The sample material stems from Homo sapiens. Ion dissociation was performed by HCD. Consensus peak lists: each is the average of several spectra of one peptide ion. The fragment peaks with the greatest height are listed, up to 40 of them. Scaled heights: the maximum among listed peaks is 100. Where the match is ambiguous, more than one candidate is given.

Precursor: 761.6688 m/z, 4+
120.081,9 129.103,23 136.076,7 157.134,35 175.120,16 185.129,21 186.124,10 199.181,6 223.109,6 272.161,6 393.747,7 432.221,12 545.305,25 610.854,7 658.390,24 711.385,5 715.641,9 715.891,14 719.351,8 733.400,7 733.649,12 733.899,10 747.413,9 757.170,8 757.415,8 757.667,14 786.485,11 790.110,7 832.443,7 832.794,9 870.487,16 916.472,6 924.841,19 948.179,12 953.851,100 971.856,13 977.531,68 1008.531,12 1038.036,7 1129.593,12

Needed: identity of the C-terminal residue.
It is arginine (R).

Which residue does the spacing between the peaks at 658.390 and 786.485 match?
Difference 128.095, in line with lysine (K) (residue mass 128.095).

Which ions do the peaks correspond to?
y1 (175.120); y3 (432.221); y4 (545.305); y5 (658.390); y6 (786.485); y6^2 (393.747); y20^3 (832.794); y21^3 (870.487); y22^3 (924.841); y23^3 (953.851); y23^4 (715.641); y24^3 (977.531); y24^4 (733.400); b2 (185.129); b3 (272.161); b17^2 (1008.531); b19^2 (1129.593); a2 (157.134); parent-18^4 (757.170); parent-17^4 (757.415); Y immonium (136.076); y23^4 isotope (715.891); y24^4 isotope (733.649); y24^4 2nd isotope (733.899); parent-17^4 isotope (757.667)

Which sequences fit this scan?
LASYLEKVRQLERDNAELEKLIQER (99%)